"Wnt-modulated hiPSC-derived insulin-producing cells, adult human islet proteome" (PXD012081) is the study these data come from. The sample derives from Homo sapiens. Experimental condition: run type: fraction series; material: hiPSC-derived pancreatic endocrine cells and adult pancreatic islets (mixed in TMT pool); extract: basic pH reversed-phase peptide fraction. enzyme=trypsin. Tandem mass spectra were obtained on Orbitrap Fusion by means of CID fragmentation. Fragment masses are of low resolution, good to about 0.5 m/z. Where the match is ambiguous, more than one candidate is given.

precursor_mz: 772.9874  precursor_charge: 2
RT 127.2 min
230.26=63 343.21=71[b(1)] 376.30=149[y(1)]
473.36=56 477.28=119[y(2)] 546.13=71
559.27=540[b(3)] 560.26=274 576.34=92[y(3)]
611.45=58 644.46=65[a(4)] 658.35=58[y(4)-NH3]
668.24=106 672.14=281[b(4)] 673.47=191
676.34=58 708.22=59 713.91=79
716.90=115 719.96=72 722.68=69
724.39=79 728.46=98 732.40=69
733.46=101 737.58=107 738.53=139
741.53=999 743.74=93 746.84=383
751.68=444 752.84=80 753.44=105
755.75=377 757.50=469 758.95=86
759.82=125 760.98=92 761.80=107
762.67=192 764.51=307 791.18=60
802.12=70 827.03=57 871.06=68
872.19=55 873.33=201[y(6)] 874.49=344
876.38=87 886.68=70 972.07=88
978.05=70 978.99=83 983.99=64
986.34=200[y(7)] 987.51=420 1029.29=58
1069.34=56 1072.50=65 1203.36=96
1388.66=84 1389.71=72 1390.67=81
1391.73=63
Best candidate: (tmt)-LTDLPTVVTK(tmt) (prob. 0.99)
Mods: a TMT 6/10/11-plex tag on the N-terminus and a TMT 6/10/11-plex tag on K10; Precursor mass error: +0.7 ppm; Share of listed intensity explained: 18%; Backbone bonds with an ion: 6 of 9; Protein: Zinc finger BED domain-containing protein 4 (ZBED4, O75132); Protein positions: 538-547; Protein's organism: Homo sapiens; Order not shown by the fragments: T2-D3, P5-V7